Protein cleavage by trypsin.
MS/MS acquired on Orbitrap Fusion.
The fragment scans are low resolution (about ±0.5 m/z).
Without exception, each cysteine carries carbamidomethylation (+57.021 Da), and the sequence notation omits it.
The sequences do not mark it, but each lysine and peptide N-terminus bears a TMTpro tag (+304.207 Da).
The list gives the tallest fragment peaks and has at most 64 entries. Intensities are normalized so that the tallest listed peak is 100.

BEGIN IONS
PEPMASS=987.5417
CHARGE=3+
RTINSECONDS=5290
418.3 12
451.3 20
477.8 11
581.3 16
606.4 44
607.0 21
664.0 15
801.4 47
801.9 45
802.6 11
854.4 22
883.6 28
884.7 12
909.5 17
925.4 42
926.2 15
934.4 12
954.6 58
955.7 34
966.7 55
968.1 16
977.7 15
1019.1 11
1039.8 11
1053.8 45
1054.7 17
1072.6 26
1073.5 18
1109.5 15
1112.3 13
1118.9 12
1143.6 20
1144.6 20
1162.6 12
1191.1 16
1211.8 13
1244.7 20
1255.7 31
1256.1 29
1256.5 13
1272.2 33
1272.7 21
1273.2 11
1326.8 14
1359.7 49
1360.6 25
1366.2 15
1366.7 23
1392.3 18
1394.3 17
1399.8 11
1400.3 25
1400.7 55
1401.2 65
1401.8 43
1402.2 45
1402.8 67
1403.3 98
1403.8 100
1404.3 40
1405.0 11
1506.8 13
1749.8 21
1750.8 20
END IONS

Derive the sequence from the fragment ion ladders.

Precursor m/z 987.5417 at 3+ works out to 2959.603 Da neutral mass.

y series read C-terminus first; origin at water plus a proton (19.018):
y1 451.3: +432.3 = K(+304.21)
y2 883.6: +432.3 = K(+304.21)
y3 954.6: +71.0 = A
y4 1053.8: +99.2 = V
y6 1211.8: +158.0 = a mass that would fit A + S, or G + T
y7 1326.8: +115.0 = D
Between the last y ion and the whole peptide (MH+): 1633.8 = unidentified residues

Reading the b ions from the N-terminus, with a proton (1.007) as the start:
b1 418.3: +417.3 = L/I with the terminal +304.21
b2 581.3: +163.0 = Y
b ion 854.4: +273.1 = a mass that would fit C(+57.02) + L/I, or S + W
b ion 925.4: +71.0 = A
b ion 1072.6: +147.2 = F
b ion 1143.6: +71.0 = A
b ion 1244.7: +101.1 = T
b ion 1359.7: +115.0 = D
b ion 1506.8: +147.1 = F
b ion 1749.8: +243.0 = a mass that would fit D + Q, or E + N, or G + W, or R + S

From b 1506.8, y 1326.8 and the neutral mass: 128.0 = Q

Result: LY{273.1}AFATDFQD{158.0}VAKK, incomplete where a mass is shown. Mass does not tell L from I, so L stands for either.

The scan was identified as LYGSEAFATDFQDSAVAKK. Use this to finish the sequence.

GSE accounts for the 273.1 gap (calc. 273.096).
SA accounts for the 158.0 gap (calc. 158.069).
Its calculated mass is 2959.611 Da, and the precursor gives 2959.603.

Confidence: high, 99%
Ion assignments:
m/z 418.3: b_1
m/z 451.3: y_1
m/z 477.8: y_3++
m/z 581.3: b_2
m/z 606.4: y_6++
m/z 664.0: y_7++
m/z 801.4: y_9++
m/z 854.4: b_5
m/z 883.6: y_2
m/z 884.7: y_2 isotope
m/z 909.5: y_11++
m/z 925.4: b_6
m/z 926.2: b_6 isotope
m/z 954.6: y_3
m/z 955.7: y_3 isotope
m/z 1019.1: y_13++
m/z 1039.8: b_17++
m/z 1053.8: y_4
m/z 1054.7: y_4 isotope
m/z 1072.6: b_7
m/z 1073.5: b_7 isotope
m/z 1118.9: y_15++
m/z 1143.6: b_8
m/z 1162.6: y_16++
m/z 1191.1: y_17++
m/z 1211.8: y_6
m/z 1244.7: b_9
m/z 1255.7: b_18++
m/z 1272.2: y_18++
m/z 1326.8: y_7
m/z 1359.7: b_10
m/z 1360.6: b_10 isotope
m/z 1506.8: b_11
m/z 1749.8: b_13
m/z 1750.8: b_13 isotope